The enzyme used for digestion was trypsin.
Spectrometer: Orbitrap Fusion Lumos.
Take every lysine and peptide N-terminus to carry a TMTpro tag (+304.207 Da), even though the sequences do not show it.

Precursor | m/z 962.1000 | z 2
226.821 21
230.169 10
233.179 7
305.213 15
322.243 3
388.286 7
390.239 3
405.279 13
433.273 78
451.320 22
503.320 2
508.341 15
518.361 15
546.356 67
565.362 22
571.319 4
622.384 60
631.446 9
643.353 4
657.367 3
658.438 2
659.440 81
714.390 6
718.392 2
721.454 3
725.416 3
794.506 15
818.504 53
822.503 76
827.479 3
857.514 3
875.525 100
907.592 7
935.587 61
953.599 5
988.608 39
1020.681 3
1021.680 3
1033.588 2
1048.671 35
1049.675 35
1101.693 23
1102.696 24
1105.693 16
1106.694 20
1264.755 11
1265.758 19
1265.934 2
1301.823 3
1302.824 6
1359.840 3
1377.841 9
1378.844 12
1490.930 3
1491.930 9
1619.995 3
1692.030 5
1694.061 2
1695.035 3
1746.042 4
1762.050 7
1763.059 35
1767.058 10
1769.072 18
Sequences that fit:
1) QILYLLGPVGGGK 99%
PTMs: only the fixed ones; Formula: C78[13C]14H153N17[15N]4O22; Theoretical neutral mass: 1922.1850 Da; Mass error: +0.2 ppm; Intensity explained: 82%; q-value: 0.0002; Observed mass: 1922.185 Da; Order taken from the database: none
Labelled peaks:
whole tag 305.213
int. ILY 390.239
a1 405.279
b1 433.273
y1 451.320
int. ILYL 503.320
y2 508.341
a2 518.361
b2 546.356
y3 565.362
y4 622.384
a3 631.446
b3 659.440
y5 721.454
a4 794.506
y6 818.504
b4 822.503
y7 875.525
a5 907.592
b5 935.587
y8 988.608
a6 1020.681
a6 isotope 1021.680
b6 1048.671
b6 isotope 1049.675
y9 1101.693
y9 isotope 1102.696
b7 1105.693
b7 isotope 1106.694
y10 1264.755
b9 1301.823
y11 1377.841
y11 isotope 1378.844
y12 1490.930